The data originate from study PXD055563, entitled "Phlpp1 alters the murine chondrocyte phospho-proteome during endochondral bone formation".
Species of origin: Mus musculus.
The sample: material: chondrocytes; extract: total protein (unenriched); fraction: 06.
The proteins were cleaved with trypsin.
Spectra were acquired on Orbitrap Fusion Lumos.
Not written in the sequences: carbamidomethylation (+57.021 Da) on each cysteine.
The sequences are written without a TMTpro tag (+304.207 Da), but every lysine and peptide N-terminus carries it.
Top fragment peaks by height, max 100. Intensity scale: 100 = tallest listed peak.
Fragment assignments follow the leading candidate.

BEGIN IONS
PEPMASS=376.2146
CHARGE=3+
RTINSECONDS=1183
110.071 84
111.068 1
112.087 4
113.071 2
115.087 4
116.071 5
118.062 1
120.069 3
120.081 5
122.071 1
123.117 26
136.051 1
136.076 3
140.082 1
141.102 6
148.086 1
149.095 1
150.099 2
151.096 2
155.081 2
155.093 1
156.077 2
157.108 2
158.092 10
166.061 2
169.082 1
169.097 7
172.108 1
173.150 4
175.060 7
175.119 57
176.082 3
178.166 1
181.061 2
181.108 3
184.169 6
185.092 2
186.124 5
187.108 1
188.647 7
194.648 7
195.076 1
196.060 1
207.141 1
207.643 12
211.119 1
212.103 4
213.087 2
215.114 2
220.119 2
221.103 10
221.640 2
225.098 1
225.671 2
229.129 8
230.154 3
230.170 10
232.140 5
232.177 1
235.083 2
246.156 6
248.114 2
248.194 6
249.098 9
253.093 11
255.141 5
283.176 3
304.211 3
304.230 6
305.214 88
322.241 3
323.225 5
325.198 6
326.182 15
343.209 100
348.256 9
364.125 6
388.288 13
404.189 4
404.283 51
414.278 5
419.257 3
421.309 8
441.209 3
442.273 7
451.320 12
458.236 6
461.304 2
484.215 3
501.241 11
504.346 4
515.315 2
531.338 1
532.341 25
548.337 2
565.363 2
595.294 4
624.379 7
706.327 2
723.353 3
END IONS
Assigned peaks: imm. H (110.071), imm. R-NH3 (112.087), int(PA-CO) (141.102), y1-H2O (157.108), y1-NH3 (158.092), int(PA) (169.097), y3²⁺ (172.108), y1 (175.119), int(DP-CO) (185.092), int(DP) (213.087), int(HD-CO) (225.098), y2-NH3 (229.129), y2 (246.156), int(HD) (253.093), tag ion (305.214), y3-H2O (325.198), y3-NH3 (326.182), y3 (343.209), b1 (404.283), y4-NH3 (441.209), y4 (458.236), a2 (504.346), b2-NH3 (515.315), b2 (532.341), y5 (595.294), y6-NH3 (706.327), y6 (723.353)
Best candidate: VQHDPAR
Probability: 0.99
Other contenders: nothing close
PTMs: only the fixed ones
Chemical formula: C42[13C]7H80N14[15N]2O14
Error: +0.4 ppm
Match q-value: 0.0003
Neutral mass: 1125.622 Da
Order not shown by the fragments: none